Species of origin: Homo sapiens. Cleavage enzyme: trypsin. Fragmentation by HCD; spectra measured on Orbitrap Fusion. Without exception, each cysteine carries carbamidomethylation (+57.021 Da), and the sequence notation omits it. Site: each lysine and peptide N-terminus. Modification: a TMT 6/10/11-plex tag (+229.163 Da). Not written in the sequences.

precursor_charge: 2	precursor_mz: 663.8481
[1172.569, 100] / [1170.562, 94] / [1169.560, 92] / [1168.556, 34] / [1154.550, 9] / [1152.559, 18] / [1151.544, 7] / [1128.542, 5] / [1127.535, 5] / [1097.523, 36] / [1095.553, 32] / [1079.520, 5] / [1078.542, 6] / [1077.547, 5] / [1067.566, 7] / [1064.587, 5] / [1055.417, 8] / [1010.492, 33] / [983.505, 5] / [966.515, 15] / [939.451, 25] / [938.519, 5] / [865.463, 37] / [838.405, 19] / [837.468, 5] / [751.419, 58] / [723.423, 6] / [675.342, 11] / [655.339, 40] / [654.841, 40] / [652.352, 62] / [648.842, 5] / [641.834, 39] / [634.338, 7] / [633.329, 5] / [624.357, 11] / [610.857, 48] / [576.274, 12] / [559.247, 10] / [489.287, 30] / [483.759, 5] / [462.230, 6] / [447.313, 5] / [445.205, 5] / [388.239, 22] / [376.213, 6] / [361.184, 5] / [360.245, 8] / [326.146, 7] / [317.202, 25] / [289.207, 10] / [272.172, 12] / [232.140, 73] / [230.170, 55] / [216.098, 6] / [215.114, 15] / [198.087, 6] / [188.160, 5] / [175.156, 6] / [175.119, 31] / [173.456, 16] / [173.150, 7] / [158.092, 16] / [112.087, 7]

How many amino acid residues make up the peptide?
10 amino acid residues.

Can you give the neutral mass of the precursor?
Applying (m/z − 1.00728) × 2 yields 1325.682 Da.

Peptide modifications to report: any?
No, there is none to report.

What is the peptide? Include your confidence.
SATYVNTEGR
Probability: 99%
Close rivals: none close

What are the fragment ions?
- y1+, 175.119
- y2+, 232.140
- y3+, 361.184
- y4+, 462.230
- y5+, 576.274
- y6+, 675.342
- y7+, 838.405
- y8+, 939.451
- y9+, 1010.492
- b1+, 317.202
- b2+, 388.239
- b3+, 489.287
- b4+, 652.352
- b5+, 751.419
- b6+, 865.463
- b7+, 966.515
- b8+, 1095.553
- y1-NH3+, 158.092
- y2-NH3+, 215.114
- y4-NH3+, 445.205
- y5-NH3+, 559.247
- b4-H2O+, 634.338
- b8-H2O+, 1077.547
- a1+, 289.207
- a2+, 360.245
- a4+, 624.357
- a5+, 723.423
- a6+, 837.468
- a7+, 938.519
- precursor-H2O++, 654.841
- precursor-NH3++, 655.339
- int(NT-H2O), 198.087
- int(NT), 216.098
- immonium R-NH3, 112.087
- whole tag, 230.170
- b8-H2O+ 13C, 1078.542

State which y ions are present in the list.
y1, y2, y3, y4, y5, y6, y7, y8 and y9.

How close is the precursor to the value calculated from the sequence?
+2.9 ppm, based on a calculated m/z of 663.8462.

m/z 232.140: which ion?
At m/z 232.140 the ion is y2+, which denotes the last 2 residues (GR), charge 1+.

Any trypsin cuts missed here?
Count: 0.